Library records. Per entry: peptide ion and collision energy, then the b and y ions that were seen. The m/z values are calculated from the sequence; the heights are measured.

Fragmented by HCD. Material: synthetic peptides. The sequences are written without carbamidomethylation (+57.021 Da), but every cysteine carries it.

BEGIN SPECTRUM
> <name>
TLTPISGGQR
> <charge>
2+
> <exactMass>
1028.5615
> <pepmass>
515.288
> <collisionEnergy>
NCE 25
#	mass/charge	relative abundance	annotation
1	815.437	42	y8
2	727.398	1	b8
3	714.389	100	y7
4	617.337	7	y6
5	613.356	1	b6
6	526.324	1	b5
7	504.252	17	y5
8	464.764	1	y9^2
9	417.220	9	y4
10	408.222	70	y8^2
11	360.199	1	y3
12	357.698	57	y7^2
13	316.187	35	b3
14	309.172	2	y6^2
15	303.178	1	y2
16	215.139	53	b2
17	175.119	1	y1
END SPECTRUM

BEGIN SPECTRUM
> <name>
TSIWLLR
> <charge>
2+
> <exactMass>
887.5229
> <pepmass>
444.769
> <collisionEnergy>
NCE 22
#	mass/charge	relative abundance	annotation
1	787.482	11	y6
2	700.450	60	y5
3	587.366	100	y4
4	488.250	4	b4
5	401.287	27	y3
6	350.729	47	y5^2
7	302.171	6	b3
8	294.187	3	y4^2
9	288.203	10	y2
10	189.087	39	b2
11	175.119	5	y1
END SPECTRUM

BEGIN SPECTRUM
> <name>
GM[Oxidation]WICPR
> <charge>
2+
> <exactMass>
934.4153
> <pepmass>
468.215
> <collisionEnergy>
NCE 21
#	mass/charge	relative abundance	annotation
1	731.366	100	y5
2	664.258	3	b5
3	545.286	44	y4
4	504.228	6	b4
5	439.704	6	y6^2
6	432.202	44	y3
7	391.143	23	b3
8	366.187	11	y5^2
9	272.172	22	y2
10	205.064	46	b2
11	175.119	2	y1
END SPECTRUM

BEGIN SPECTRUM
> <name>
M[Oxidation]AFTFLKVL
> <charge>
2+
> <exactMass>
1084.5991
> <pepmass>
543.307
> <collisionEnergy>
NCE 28
#	mass/charge	relative abundance	annotation
1	954.512	34	b8
2	867.534	38	y7
3	727.348	23	b6
4	720.465	37	y6
5	619.418	26	y5
6	472.349	20	y4
7	467.196	16	b4
8	366.148	35	b3
9	359.265	35	y3
10	231.170	45	y2
11	219.080	75	b2
12	132.102	100	y1
END SPECTRUM

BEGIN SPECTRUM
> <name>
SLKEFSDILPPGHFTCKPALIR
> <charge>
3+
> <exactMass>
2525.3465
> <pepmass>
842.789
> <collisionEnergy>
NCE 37
#	mass/charge	relative abundance	annotation
1	1493.805	28	y13
2	1396.752	17	y12
3	1299.699	8	y11
4	1242.678	5	y10
5	1105.619	20	y9
6	958.550	26	y8
7	920.472	4	b8
8	857.503	12	y7
9	807.388	8	b7
10	747.406	100	y13^2
11	698.880	24	y12^2
12	697.472	6	y6
13	692.361	6	b6
14	650.353	4	y11^2
15	621.842	10	y10^2
16	605.329	4	b5
17	569.377	25	y5
18	458.261	23	b4
19	329.218	4	b3
20	288.203	3	y2
21	201.123	11	b2
22	175.119	23	y1
END SPECTRUM

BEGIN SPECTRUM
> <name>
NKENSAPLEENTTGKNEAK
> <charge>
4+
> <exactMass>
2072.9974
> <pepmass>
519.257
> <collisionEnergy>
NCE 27
#	mass/charge	relative abundance	annotation
1	743.344	2	b14^2
2	715.860	100	y13^2
3	667.333	15	y12^2
4	644.300	12	b6
5	611.294	10	y17^3
6	610.791	14	y11^2
7	573.263	19	b5
8	546.270	3	y10^2
9	501.255	1	y14^3
10	486.231	2	b4
11	477.576	49	y13^3
12	461.235	1	y4
13	371.180	2	b7^2
14	322.654	4	b6^2
15	287.135	5	b5^2
16	218.150	5	y2
17	147.113	3	y1
END SPECTRUM

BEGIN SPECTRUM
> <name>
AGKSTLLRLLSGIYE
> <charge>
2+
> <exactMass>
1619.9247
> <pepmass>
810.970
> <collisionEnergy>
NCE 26
#	mass/charge	relative abundance	annotation
1	1473.879	2	b14
2	1364.778	13	y12
3	1310.815	32	b13
4	1277.746	6	y11
5	1197.731	8	b12
6	1176.699	5	y10
7	1140.710	10	b11
8	1063.615	10	y9
9	1053.678	28	b10
10	950.531	9	y8
11	940.594	6	b9
12	827.510	7	b8
13	794.429	3	y7
14	775.451	3	y14^2
15	746.940	8	y13^2
16	737.443	70	b14^2
17	671.409	6	b7
18	655.911	100	b13^2
19	599.369	31	b12^2
20	570.859	5	b11^2
21	568.261	16	y5
22	558.325	7	b6
23	527.343	4	b10^2
24	481.229	6	y4
25	470.801	1	b9^2
26	445.241	3	b5
27	424.208	2	y3
28	344.193	7	b4
29	311.124	73	y2
30	257.161	7	b3
31	148.060	7	y1
32	129.066	1	b2
END SPECTRUM

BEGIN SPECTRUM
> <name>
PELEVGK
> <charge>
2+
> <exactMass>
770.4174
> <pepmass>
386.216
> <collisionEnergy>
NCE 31
#	mass/charge	relative abundance	annotation
1	674.372	100	y6
2	625.319	2	b6
3	568.298	6	b5
4	545.329	98	y5
5	469.229	43	b4
6	432.245	32	y4
7	340.187	29	b3
8	303.203	95	y3
9	273.168	1	y5^2
10	227.103	93	b2
11	204.134	90	y2
12	147.113	34	y1
END SPECTRUM

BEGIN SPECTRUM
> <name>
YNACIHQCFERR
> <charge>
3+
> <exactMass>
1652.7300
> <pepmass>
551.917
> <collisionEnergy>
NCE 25
#	mass/charge	relative abundance	annotation
1	1323.525	1	b10
2	1047.413	1	b8
3	759.324	1	b6
4	745.841	56	y11^2
5	740.316	1	b11^2
6	688.819	100	y10^2
7	653.301	33	y9^2
8	622.265	1	b5
9	573.285	13	y8^2
10	516.743	13	y7^2
11	509.181	1	b4
12	448.214	3	y6^2
13	384.185	1	y5^2
14	349.151	6	b3
15	331.220	1	y2
16	278.114	21	b2
17	175.119	2	y1
18	166.114	4	y2^2
END SPECTRUM

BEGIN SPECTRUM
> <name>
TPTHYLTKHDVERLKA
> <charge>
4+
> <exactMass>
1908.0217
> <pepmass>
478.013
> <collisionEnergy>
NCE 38
#	mass/charge	relative abundance	annotation
1	1472.822	1	y12
2	1309.759	3	y11
3	1196.675	5	y10
4	1095.627	5	y9
5	967.532	33	y8
6	855.968	6	y14^2
7	830.473	68	y7
8	805.444	9	y13^2
9	736.915	42	y12^2
10	715.446	36	y6
11	713.362	4	b6
12	655.383	19	y11^2
13	616.378	23	y5
14	607.332	2	b15^3
15	603.332	10	y15^3
16	598.841	24	y10^2
17	570.981	23	y14^3
18	548.317	13	y9^2
19	537.298	45	y13^3
20	491.612	2	y12^3
21	487.335	11	y4
22	484.270	100	y8^2
23	437.214	8	b4
24	415.740	7	y7^2
25	399.563	2	y10^3
26	358.227	7	y6^2
27	331.234	3	y3
28	323.182	13	y8^3
29	300.155	2	b3
30	244.171	1	y4^2
31	218.150	10	y2
32	199.108	20	b2
END SPECTRUM

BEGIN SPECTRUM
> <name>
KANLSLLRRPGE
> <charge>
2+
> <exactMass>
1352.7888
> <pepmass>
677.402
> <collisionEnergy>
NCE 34
#	mass/charge	relative abundance	annotation
1	927.537	16	y8
2	896.568	13	b8
3	840.505	9	y7
4	740.466	9	b7
5	627.382	13	b6
6	614.337	7	y5
7	603.875	25	b11^2
8	577.836	31	y10^2
9	526.838	100	b9^2
10	520.814	20	y9^2
11	514.298	9	b5
12	464.272	6	y8^2
13	458.236	41	y4
14	427.266	21	b4
15	314.182	17	b3
16	302.135	42	y3
17	200.139	36	b2
18	148.060	36	y1
END SPECTRUM

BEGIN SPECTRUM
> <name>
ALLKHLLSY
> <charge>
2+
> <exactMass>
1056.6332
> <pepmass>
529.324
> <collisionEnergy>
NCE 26
#	mass/charge	relative abundance	annotation
1	873.519	21	y7
2	789.535	54	b7
3	760.435	10	y6
4	676.450	27	b6
5	632.340	10	y5
6	563.366	6	b5
7	493.805	9	y8^2
8	438.787	34	b8^2
9	437.263	17	y7^2
10	395.271	14	b7^2
11	382.197	11	y3
12	338.729	4	b6^2
13	269.113	91	y2
14	185.128	18	b2
15	182.081	100	y1
END SPECTRUM